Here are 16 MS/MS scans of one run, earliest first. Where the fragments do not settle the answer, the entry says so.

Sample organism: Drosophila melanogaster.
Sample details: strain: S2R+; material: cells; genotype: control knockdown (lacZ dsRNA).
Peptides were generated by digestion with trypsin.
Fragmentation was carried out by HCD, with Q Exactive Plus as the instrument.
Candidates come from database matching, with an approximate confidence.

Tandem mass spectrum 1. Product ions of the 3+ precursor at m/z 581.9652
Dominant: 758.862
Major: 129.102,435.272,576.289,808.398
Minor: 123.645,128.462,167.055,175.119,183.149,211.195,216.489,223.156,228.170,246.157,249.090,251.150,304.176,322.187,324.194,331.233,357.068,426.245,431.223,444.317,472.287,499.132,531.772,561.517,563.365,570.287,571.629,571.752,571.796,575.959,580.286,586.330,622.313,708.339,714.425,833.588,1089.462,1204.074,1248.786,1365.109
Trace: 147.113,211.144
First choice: KVTGDM[Dioxidation]QTHKNPSLR
Posterior probability: 85%
Not ruled out: none close
Chemical formula: C71H122N24O25S | Theoretical neutral mass: 1742.8734 Da
Fragment annotation: 175.119 (y(1)); 211.144 (b(2)-NH3); 228.170 (b(2)); 426.245 (y(7)^2); 472.287 (y(4)); 575.959 (precursor-H2O^3); 576.289 (precursor-NH3^3); 586.330 (y(5)); 622.313 (y(10)^2); 708.339 (y(12)^2); 714.425 (y(6)); 758.862 (y(13)^2); 808.398 (y(14)^2)

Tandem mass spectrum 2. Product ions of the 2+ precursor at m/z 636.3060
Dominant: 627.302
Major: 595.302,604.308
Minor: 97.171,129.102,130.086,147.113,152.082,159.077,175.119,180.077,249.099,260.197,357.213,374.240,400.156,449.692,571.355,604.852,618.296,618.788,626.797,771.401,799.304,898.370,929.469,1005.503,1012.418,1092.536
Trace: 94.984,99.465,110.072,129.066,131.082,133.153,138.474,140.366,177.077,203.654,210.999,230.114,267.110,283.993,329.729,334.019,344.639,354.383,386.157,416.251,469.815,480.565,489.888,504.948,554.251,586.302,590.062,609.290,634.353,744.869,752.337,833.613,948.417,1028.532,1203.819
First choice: [Acetyl]-HSEM[Oxidation]QQVNLK
Posterior probability: 85%
Not ruled out: none close
Chemical formula: C52H86N16O19S | Theoretical neutral mass: 1270.5976 Da
Fragment annotation: 110.072 (imm H); 129.102 (y(1)-H2O); 130.086 (y(1)-NH3); 147.113 (y(1)); 152.082 (a(1)); 180.077 (b(1)); 249.099 (b(2)-H2O); 260.197 (y(2)); 267.110 (b(2)); 357.213 (y(3)-NH3); 374.240 (y(3)); 400.156 (b(6)^2); 449.692 (b(7)^2); 554.251 (b(9)-H2O^2); 604.308 (precursor-CH4SO^2); 627.302 (precursor-H2O^2); 799.304 (b(6)); 898.370 (b(7)); 948.417 (b(8)-CH4SO); 1005.503 (y(8)); 1012.418 (b(8)); 1028.532 (y(9)-CH4SO); 1092.536 (y(9))

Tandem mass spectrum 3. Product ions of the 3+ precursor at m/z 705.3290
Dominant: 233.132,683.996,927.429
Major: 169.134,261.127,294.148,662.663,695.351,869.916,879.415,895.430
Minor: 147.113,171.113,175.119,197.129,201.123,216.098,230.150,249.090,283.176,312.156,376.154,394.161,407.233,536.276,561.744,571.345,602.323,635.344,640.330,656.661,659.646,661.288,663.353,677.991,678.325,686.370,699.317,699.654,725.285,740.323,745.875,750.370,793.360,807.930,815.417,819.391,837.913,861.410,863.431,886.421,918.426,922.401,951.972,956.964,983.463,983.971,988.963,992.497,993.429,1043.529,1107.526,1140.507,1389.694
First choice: MLDTM[Dioxidation]TPGKDIEDVEIM[Oxidation]K
Posterior probability: 55%
Not ruled out: M[Dioxidation]LDTMTPGKDIEDVEIM[Oxidation]K 30%
Fragment annotation (top candidate): 147.113 (y(1)); 230.150 (y(2)-CH4SO); 283.176 (internal PGK); 294.148 (y(2)); 407.233 (y(3)); 536.276 (y(4)); 561.744 (b(10)^2); 571.345 (y(5)-CH4SO); 635.344 (y(5)); 640.330 (internal PGKDIE); 663.353 (y(12)-CH4SO^2); 683.996 (precursor-CH4SO^3); 686.370 (y(6)-CH4SO); 695.351 (y(12)^2); 699.654 (precursor-NH3^3); 725.285 (b(6)); 740.323 (b(13)^2); 745.875 (y(13)^2); 750.370 (y(6)); 815.417 (y(7)-CH4SO); 861.410 (y(7)-H2O); 879.415 (y(7)); 983.463 (y(17)-NH3^2); 983.971 (y(17)-NH3^2 iso1); 992.497 (y(8)); 1043.529 (y(9)-CH4SO); 1107.526 (y(9)); 1389.694 (y(12))

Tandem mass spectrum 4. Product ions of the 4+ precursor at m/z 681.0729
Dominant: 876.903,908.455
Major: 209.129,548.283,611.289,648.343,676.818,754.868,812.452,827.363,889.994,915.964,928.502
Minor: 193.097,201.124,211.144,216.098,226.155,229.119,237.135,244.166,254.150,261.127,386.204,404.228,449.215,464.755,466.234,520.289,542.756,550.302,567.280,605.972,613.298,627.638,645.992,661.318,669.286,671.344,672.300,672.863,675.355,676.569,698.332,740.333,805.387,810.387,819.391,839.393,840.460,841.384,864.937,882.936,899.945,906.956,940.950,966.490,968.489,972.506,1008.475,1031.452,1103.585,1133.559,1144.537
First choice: RPGAGGDETKDEPWAW[Dioxidation]ESREFLR
Posterior probability: 30%
Not ruled out: RPGAGGDETKDEPW[Dioxidation]AWESREFLR 5%
Fragment annotation (top candidate): 237.135 (b(2)-NH3); 404.228 (y(6)^2); 542.756 (b(11)^2); 611.289 (b(7)); 613.298 (y(9)^2); 627.638 (y(14)^3); 661.318 (y(15)^3); 676.569 (precursor-H2O^4); 676.818 (precursor-NH3^4); 740.333 (b(8)); 754.868 (y(11)^2); 810.387 (y(12)-H2O^2); 819.391 (y(12)^2); 841.384 (b(9)); 876.903 (y(13)^2); 940.950 (y(14)^2)

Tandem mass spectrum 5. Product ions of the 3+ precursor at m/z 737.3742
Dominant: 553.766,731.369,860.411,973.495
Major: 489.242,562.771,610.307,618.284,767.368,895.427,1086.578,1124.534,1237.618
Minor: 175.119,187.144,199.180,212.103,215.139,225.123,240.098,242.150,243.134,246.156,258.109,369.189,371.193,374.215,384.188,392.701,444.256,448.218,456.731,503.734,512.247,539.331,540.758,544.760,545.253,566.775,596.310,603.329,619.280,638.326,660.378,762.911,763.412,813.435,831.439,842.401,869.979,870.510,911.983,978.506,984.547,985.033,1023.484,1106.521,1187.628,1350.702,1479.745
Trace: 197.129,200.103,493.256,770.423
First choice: [Delta:H(2)C(2)]-EGRPTAEQQTLIELEDQAR
Posterior probability: 65%
Not ruled out: none close
Fragment annotation: 175.119 (y(1)); 187.144 (internal TL-CO); 197.129 (internal TL-H2O); 200.103 (internal QA); 215.139 (internal TL); 225.123 (internal IE-H2O); 240.098 (internal EQ-H2O); 243.134 (internal IE); 246.156 (y(2)); 258.109 (internal EQ); 369.189 (b(3)); 374.215 (y(3)); 384.188 (b(7)^2); 448.218 (b(8)^2); 489.242 (y(4)); 503.734 (b(9)-NH3^2); 512.247 (b(9)^2); 553.766 (b(10)-H2O^2); 562.771 (b(10)^2); 610.307 (b(11)-H2O^2); 618.284 (y(5)); 638.326 (b(6)); 731.369 (y(6)); 767.368 (b(7)); 842.401 (y(7)-H2O); 860.411 (y(7)); 895.427 (b(8)); 973.495 (y(8)); 1023.484 (b(9)); 1086.578 (y(9)); 1106.521 (b(10)-H2O); 1124.534 (b(10)); 1187.628 (y(10)); 1237.618 (b(11)); 1350.702 (b(12)); 1479.745 (b(13))

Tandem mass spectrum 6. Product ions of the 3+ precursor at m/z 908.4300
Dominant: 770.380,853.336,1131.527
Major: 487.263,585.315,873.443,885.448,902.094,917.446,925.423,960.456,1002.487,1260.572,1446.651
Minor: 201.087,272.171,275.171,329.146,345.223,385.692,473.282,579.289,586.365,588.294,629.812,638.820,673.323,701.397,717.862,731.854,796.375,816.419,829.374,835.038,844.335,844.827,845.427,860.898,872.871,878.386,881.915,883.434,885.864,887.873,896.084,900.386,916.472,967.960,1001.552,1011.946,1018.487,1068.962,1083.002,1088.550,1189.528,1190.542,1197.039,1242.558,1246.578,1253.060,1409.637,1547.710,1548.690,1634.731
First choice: WRELPYDKSTWEEEGDDIQGLR isolated at M+1
Posterior probability: 99%
Not ruled out: none close
Chemical formula: C120H176N32O41 | Theoretical neutral mass: 2721.2671 Da
Fragment annotation: 345.223 (y(3)); 473.282 (y(4)); 579.289 (b(9)-H2O^2); 585.315 (b(4)); 586.365 (y(5)); 588.294 (b(9)^2); 629.812 (b(10)-H2O^2); 638.820 (b(10)^2); 701.397 (y(6)); 731.854 (b(11)^2); 796.375 (b(12)^2); 816.419 (y(7)); 845.427 (b(6)); 860.898 (b(13)^2); 873.443 (y(8)); 881.915 (y(15)^2); 902.094 (precursor-H2O^3); 925.423 (b(14)^2); 960.456 (b(7)); 1002.487 (y(9)); 1011.946 (y(17)-H2O^2); 1068.962 (b(17)^2); 1088.550 (b(8)); 1131.527 (y(10)); 1189.528 (b(19)^2); 1190.542 (y(20)^2); 1242.558 (y(11)-H2O); 1260.572 (y(11)); 1446.651 (y(12)); 1547.710 (y(13)); 1634.731 (y(14))

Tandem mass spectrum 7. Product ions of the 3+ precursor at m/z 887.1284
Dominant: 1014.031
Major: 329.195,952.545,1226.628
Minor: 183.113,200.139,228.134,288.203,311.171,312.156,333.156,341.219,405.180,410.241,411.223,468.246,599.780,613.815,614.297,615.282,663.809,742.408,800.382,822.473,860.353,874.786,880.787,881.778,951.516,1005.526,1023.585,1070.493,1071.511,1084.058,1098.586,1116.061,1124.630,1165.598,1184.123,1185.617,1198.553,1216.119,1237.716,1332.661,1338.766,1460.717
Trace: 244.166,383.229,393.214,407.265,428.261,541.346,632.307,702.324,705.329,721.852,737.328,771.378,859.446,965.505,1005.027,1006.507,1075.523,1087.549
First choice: QVTVGM[Oxidation]PPNNEHTITAPLPEVELR isolated at M+1
Posterior probability: 99%
Not ruled out: none close
Chemical formula: C115H188N32O38S | Theoretical neutral mass: 2657.3483 Da
Fragment annotation: 200.139 (a(2)); 228.134 (b(2)); 288.203 (y(2)); 311.171 (b(3)-H2O); 312.156 (b(3)-NH3); 383.229 (internal ITAP); 405.180 (internal TVGM[Oxidation]); 410.241 (b(4)-H2O); 411.223 (b(4)-NH3); 468.246 (b(5)-NH3); 614.297 (b(6)-H2O); 615.282 (b(6)-NH3); 632.307 (b(6)); 702.324 (b(13)-H2O^2); 742.408 (y(6)); 880.787 (precursor-H2O^3); 952.545 (y(8)); 965.505 (y(17)^2); 1005.027 (y(18)-H2O^2); 1005.526 (y(18)-NH3^2); 1014.031 (y(18)^2); 1023.585 (y(9)); 1084.058 (y(20)-CH4SO^2); 1087.549 (y(19)^2); 1116.061 (y(20)^2); 1124.630 (y(10)); 1165.598 (y(21)^2); 1184.123 (y(22)-CH4SO^2); 1216.119 (y(22)^2); 1237.716 (y(11)); 1338.766 (y(12))

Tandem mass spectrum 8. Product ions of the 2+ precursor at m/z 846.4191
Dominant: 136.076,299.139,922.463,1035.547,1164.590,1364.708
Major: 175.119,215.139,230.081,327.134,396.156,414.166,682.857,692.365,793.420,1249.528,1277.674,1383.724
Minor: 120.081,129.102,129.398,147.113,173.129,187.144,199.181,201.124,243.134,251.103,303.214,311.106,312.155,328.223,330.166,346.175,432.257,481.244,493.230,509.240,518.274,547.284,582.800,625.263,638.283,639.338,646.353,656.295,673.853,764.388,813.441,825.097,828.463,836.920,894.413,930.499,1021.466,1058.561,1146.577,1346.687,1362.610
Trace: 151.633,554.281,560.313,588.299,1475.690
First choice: YYSIELEFVDEKR isolated at M+1
Posterior probability: 99%
Not ruled out: none close
Chemical formula: C78H115N17O25 | Theoretical neutral mass: 1689.8250 Da
Fragment annotation: 120.081 (imm F); 136.076 (imm Y); 173.129 (internal SI-CO); 175.119 (y(1)); 201.124 (internal SI); 215.139 (internal IE-CO); 243.134 (internal IE); 251.103 (internal YS); 299.139 (a(2)); 303.214 (y(2)); 312.155 (internal SIE-H2O); 327.134 (b(2)); 330.166 (internal SIE); 396.156 (b(3)-H2O); 414.166 (b(3)); 432.257 (y(3)); 493.230 (internal YSIE); 509.240 (b(4)-H2O); 518.274 (y(8)^2); 547.284 (y(4)); 582.800 (y(9)^2); 638.283 (b(5)-H2O); 639.338 (y(10)^2); 646.353 (y(5)); 656.295 (b(5)); 673.853 (y(11)-H2O^2); 682.857 (y(11)^2); 764.388 (y(12)^2); 793.420 (y(6)); 836.920 (precursor-H2O^2); 922.463 (y(7)); 1035.547 (y(8)); 1146.577 (y(9)-H2O); 1164.590 (y(9)); 1277.674 (y(10)); 1346.687 (y(11)-H2O); 1364.708 (y(11))

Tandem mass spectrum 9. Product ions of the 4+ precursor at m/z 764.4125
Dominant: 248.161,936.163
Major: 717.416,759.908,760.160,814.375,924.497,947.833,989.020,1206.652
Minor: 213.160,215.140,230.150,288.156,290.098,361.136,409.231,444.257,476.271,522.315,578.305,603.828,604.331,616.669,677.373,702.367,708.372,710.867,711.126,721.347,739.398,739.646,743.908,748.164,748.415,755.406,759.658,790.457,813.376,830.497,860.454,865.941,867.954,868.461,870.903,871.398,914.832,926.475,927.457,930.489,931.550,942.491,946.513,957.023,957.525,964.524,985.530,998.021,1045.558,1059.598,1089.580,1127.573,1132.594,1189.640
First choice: VLNNHVLSSLELEDRM[Oxidation]KQTLLQLDTK isolated at M+1
Posterior probability: 99%
Not ruled out: none close
Chemical formula: C131H225N37O44S | Theoretical neutral mass: 3052.6227 Da
Fragment annotation: 213.160 (b(2)); 215.140 (internal TL); 230.150 (y(2)-H2O); 248.161 (y(2)); 288.156 (internal LSS); 476.271 (y(4)); 578.305 (b(5)); 603.828 (b(11)^2); 604.331 (y(5)); 616.669 (y(15)^3); 677.373 (b(6)); 708.372 (b(18)^3); 711.126 (y(24)^4); 717.416 (y(6)); 739.398 (y(25)^4); 739.646 (y(25)^4 iso1); 748.164 (precursor-CH4SO^4); 748.415 (precursor-CH4SO^4 iso1); 755.406 (y(19)^3); 759.658 (precursor-H2O^4); 759.908 (precursor-NH3^4); 760.160 (precursor-NH3^4 iso1); 790.457 (b(7)); 830.497 (y(7)); 860.454 (b(15)^2); 867.954 (y(14)^2); 868.461 (y(14)^2 iso1); 924.497 (y(15)^2); 931.550 (y(8)); 936.163 (b(24)^3); 946.513 (b(9)-H2O); 947.833 (y(24)^3); 957.023 (y(16)-CH4SO^2); 957.525 (y(16)-CH4SO^2 iso1); 964.524 (b(9)); 985.530 (y(25)^3); 989.020 (y(16)^2); 998.021 (b(17)^2); 1045.558 (y(17)^2); 1059.598 (y(9)); 1132.594 (y(19)^2); 1206.652 (b(11))

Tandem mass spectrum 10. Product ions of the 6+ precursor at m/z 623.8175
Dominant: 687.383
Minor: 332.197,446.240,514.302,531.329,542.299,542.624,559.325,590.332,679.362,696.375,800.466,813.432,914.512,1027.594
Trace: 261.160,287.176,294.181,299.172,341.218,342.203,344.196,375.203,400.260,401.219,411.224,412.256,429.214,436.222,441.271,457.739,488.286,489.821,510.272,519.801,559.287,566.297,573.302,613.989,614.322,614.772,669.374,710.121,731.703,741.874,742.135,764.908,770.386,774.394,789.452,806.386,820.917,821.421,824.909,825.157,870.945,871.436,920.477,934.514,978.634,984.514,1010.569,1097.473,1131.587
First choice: VEIVSDEEDATHIVYPVVDPHPDEYARPIFKR isolated at M+2
Posterior probability: 90%
Not ruled out: none close
Chemical formula: C169H255N43O53 | Theoretical neutral mass: 3734.8580 Da
Fragment annotation: 261.160 (internal IF); 342.203 (b(3)); 411.224 (internal PVVD); 441.271 (b(4)); 510.272 (y(12)^3); 542.624 (y(13)^3); 590.332 (y(9)^2); 613.989 (y(15)^3); 614.322 (y(15)^3 iso1); 679.362 (y(17)^3); 696.375 (y(11)^2); 764.908 (y(12)^2); 813.432 (y(13)^2); 870.945 (y(14)^2); 920.477 (y(15)^2)

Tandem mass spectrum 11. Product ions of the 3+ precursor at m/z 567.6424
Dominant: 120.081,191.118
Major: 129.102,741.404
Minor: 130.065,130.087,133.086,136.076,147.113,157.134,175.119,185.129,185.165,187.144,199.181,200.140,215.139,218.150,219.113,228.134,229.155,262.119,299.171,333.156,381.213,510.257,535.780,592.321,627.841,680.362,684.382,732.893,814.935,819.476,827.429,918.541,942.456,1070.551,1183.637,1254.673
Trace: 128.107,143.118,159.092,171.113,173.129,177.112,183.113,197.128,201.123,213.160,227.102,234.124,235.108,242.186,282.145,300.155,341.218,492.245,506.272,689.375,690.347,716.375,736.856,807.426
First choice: AFNLALKDFGIEYAK isolated at M+1
Posterior probability: 99%
Not ruled out: none close
Chemical formula: C81H122N18O22 | Theoretical neutral mass: 1698.8981 Da
Fragment annotation: 120.081 (imm F); 129.102 (y(1)-H2O); 130.087 (y(1)-NH3); 136.076 (imm Y); 143.118 (internal GI-CO); 147.113 (y(1)); 157.134 (internal LA-CO); 171.113 (internal GI); 185.129 (internal LA); 191.118 (a(2)); 200.140 (y(2)-H2O); 201.123 (y(2)-NH3); 218.150 (y(2)); 219.113 (b(2)); 228.134 (internal NL); 234.124 (internal FN-CO); 235.108 (internal YA); 242.186 (internal LK); 262.119 (internal FN); 282.145 (internal GIE-H2O); 299.171 (internal NLA); 300.155 (internal GIE); 333.156 (b(3)); 381.213 (y(3)); 492.245 (y(4)-H2O); 510.257 (y(4)); 535.780 (y(9)^2); 592.321 (y(10)^2); 627.841 (y(11)^2); 680.362 (y(6)); 684.382 (y(12)^2); 741.404 (y(13)^2); 814.935 (y(14)^2); 827.429 (y(7)); 942.456 (y(8)); 1070.551 (y(9)); 1183.637 (y(10)); 1254.673 (y(11))

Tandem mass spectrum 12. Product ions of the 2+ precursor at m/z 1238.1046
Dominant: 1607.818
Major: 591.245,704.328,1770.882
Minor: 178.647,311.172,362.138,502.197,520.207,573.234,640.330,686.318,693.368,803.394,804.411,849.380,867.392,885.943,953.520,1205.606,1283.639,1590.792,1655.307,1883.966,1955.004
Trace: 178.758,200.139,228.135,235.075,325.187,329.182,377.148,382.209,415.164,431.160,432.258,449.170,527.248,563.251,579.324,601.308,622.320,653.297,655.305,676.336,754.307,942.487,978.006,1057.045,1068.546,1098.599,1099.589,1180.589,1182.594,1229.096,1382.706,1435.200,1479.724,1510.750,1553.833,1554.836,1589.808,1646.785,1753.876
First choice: DVM[Oxidation]SAALYPQVTNDFLNFREK isolated at M+1
Posterior probability: 99%
Not ruled out: none close
Chemical formula: C110H168N28O35S | Theoretical neutral mass: 2473.1948 Da
Fragment annotation: 200.139 (internal QV-CO); 228.135 (internal QV); 235.075 (internal M[Oxidation]S); 311.172 (internal QVT-H2O); 325.187 (internal PQV); 329.182 (internal QVT); 362.138 (b(3)); 377.148 (internal NDF); 431.160 (b(4)-H2O); 432.258 (y(3)); 449.170 (b(4)); 502.197 (b(5)-H2O); 520.207 (b(5)); 527.248 (b(6)-CH4SO); 563.251 (a(6)); 573.234 (b(6)-H2O); 579.324 (y(4)); 591.245 (b(6)); 640.330 (b(7)-CH4SO); 655.305 (internal PQVTND); 676.336 (y(5)-NH3); 686.318 (b(7)-H2O); 693.368 (y(5)); 704.328 (b(7)); 803.394 (b(8)-CH4SO); 804.411 (y(13)^2); 849.380 (b(8)-H2O); 867.392 (b(8)); 885.943 (y(14)^2); 942.487 (y(15)^2); 953.520 (y(7)); 978.006 (y(16)^2); 1057.045 (y(18)^2); 1068.546 (y(8)); 1182.594 (y(9)); 1205.606 (precursor-CH4SO^2); 1229.096 (precursor-NH3^2); 1283.639 (y(10)); 1382.706 (y(11)); 1589.808 (y(13)-H2O); 1590.792 (y(13)-NH3); 1607.818 (y(13)); 1770.882 (y(14)); 1883.966 (y(15)); 1955.004 (y(16))

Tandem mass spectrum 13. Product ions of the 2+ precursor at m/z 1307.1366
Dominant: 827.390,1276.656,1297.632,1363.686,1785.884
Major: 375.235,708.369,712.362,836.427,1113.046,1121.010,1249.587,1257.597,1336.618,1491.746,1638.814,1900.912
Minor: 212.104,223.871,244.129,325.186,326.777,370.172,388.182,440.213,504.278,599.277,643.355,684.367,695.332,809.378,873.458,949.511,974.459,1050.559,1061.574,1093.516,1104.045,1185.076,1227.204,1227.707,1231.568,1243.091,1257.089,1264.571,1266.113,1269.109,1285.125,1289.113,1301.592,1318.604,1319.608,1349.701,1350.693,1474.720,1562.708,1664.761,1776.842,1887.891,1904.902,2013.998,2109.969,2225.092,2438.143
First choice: KDGSPNIDFFQSPETLQGFESIR isolated at M+1
Posterior probability: 99%
Not ruled out: none close
Chemical formula: C116H174N30O39 | Theoretical neutral mass: 2611.2554 Da
Fragment annotation: 212.104 (internal PN); 244.129 (b(2)); 325.186 (internal PNI); 370.172 (b(4)-H2O); 375.235 (y(3)); 388.182 (b(4)); 440.213 (internal PNID); 504.278 (y(4)); 599.277 (b(6)); 684.367 (a(7)); 695.332 (b(7)-NH3); 708.369 (y(6)); 712.362 (b(7)); 809.378 (b(8)-H2O); 827.390 (b(8)); 836.427 (y(7)); 949.511 (y(8)); 974.459 (b(9)); 1050.559 (y(9)); 1104.045 (y(19)-H2O^2); 1113.046 (y(19)^2); 1185.076 (y(21)^2); 1231.568 (b(11)-H2O); 1249.587 (b(11)); 1276.656 (y(11)); 1297.632 (precursor-H2O^2); 1318.604 (b(12)-H2O); 1319.608 (b(12)-H2O iso1); 1336.618 (b(12)); 1363.686 (y(12)); 1474.720 (y(13)-NH3); 1491.746 (y(13)); 1562.708 (b(14)); 1638.814 (y(14)); 1776.842 (b(16)); 1785.884 (y(15)); 1887.891 (b(17)-NH3); 1900.912 (y(16)); 1904.902 (b(17)); 2013.998 (y(17)); 2225.092 (y(19)); 2438.143 (b(22))

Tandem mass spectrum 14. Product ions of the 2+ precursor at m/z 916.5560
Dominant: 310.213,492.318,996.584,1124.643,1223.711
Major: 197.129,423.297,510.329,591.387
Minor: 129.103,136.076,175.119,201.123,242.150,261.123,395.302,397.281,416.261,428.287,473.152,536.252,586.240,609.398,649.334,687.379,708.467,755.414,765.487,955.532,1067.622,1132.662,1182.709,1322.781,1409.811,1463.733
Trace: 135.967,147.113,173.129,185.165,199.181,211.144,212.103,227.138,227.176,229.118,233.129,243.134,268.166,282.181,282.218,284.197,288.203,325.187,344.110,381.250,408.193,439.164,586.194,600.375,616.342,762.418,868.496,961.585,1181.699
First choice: [Delta:H(2)C(2)]-LGLLSVVGAPLVAAEGALR
Posterior probability: 90%
Not ruled out: none close
Theoretical neutral mass: 1831.0931 Da
Fragment annotation: 173.129 (internal LS-CO); 175.119 (y(1)); 197.129 (b(2)); 199.181 (internal LL-CO); 201.123 (internal LS); 211.144 (internal PL); 227.176 (internal LL); 242.150 (internal VAA); 282.181 (internal APL); 282.218 (a(3)); 284.197 (internal GLL); 288.203 (y(2)); 310.213 (b(3)); 325.187 (internal VGAP); 381.250 (internal APLV); 395.302 (a(4)); 416.261 (y(4)); 423.297 (b(4)); 492.318 (b(5)-H2O); 510.329 (b(5)); 591.387 (b(6)-H2O); 609.398 (b(6)); 616.342 (y(6)); 687.379 (y(7)); 708.467 (b(7)); 765.487 (b(8)); 996.584 (y(10)); 1067.622 (y(11)); 1124.643 (y(12)); 1223.711 (y(13)); 1322.781 (y(14)); 1409.811 (y(15))

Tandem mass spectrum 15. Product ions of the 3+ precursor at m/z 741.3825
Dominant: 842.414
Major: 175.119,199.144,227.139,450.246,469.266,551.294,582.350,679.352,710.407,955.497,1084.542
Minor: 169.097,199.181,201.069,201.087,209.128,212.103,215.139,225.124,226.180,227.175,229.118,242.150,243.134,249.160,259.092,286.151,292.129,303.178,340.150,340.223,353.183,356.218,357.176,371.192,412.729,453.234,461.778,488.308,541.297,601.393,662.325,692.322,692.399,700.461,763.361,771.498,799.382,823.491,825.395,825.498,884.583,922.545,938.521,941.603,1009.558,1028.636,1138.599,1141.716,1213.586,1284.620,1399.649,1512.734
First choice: [Acetyl]-ALLELQLDAEELYQTFQR
Posterior probability: 80%
Not ruled out: none close
Fragment annotation: 175.119 (y(1)); 199.144 (a(2)); 199.181 (internal LL-CO); 201.087 (internal AE); 209.128 (b(2)-H2O); 215.139 (internal LE-CO); 225.124 (internal LE-H2O); 227.139 (b(2)); 227.175 (internal LL); 229.118 (internal LD); 242.150 (internal LQ); 243.134 (internal LE); 259.092 (internal EE); 286.151 (y(2)-NH3); 292.129 (internal YQ); 303.178 (y(2)); 340.223 (b(3)); 353.183 (internal ELQ-H2O); 356.218 (internal LLE); 357.176 (internal QLD); 371.192 (internal ELQ); 450.246 (y(3)); 469.266 (b(4)); 551.294 (y(4)); 582.350 (b(5)); 662.325 (y(5)-NH3); 679.352 (y(5)); 692.399 (b(6)-H2O); 710.407 (b(6)); 823.491 (b(7)); 825.395 (y(6)-NH3); 842.414 (y(6)); 938.521 (b(8)); 955.497 (y(7)); 1009.558 (b(9)); 1084.542 (y(8)); 1138.599 (b(10)); 1213.586 (y(9)); 1284.620 (y(10)); 1399.649 (y(11)); 1512.734 (y(12))

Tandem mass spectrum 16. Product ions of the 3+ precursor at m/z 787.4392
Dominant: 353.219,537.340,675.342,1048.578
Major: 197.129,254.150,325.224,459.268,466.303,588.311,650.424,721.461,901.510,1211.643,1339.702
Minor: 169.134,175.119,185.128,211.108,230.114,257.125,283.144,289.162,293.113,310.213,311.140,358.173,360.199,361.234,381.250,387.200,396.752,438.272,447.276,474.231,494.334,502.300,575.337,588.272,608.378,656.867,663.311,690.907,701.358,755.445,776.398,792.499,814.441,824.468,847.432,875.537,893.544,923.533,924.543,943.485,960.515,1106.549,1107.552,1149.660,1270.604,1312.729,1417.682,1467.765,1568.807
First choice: [Delta:H(2)C(2)]-VAGVLALAATQQYFLLSEVANR
Posterior probability: 90%
Not ruled out: none close
Theoretical neutral mass: 2359.2900 Da
Fragment annotation: 169.134 (a(2)); 175.119 (y(1)); 185.128 (internal LA); 197.129 (b(2)); 230.114 (internal TQ); 254.150 (b(3)); 257.125 (internal QQ); 283.144 (internal YF-CO); 289.162 (y(2)); 311.140 (internal YF); 325.224 (a(4)); 353.219 (b(4)); 358.173 (internal TQQ); 360.199 (y(3)); 459.268 (y(4)); 466.303 (b(5)); 537.340 (b(6)); 588.311 (y(5)); 650.424 (b(7)); 675.342 (y(6)); 721.461 (b(8)); 776.398 (y(13)-NH3^2); 792.499 (b(9)); 847.432 (y(15)-NH3^2); 875.537 (b(10)-H2O); 893.544 (b(10)); 901.510 (y(8)); 1048.578 (y(9)); 1149.660 (b(12)); 1211.643 (y(10)); 1312.729 (b(13)); 1339.702 (y(11)); 1467.765 (y(12)); 1568.807 (y(13))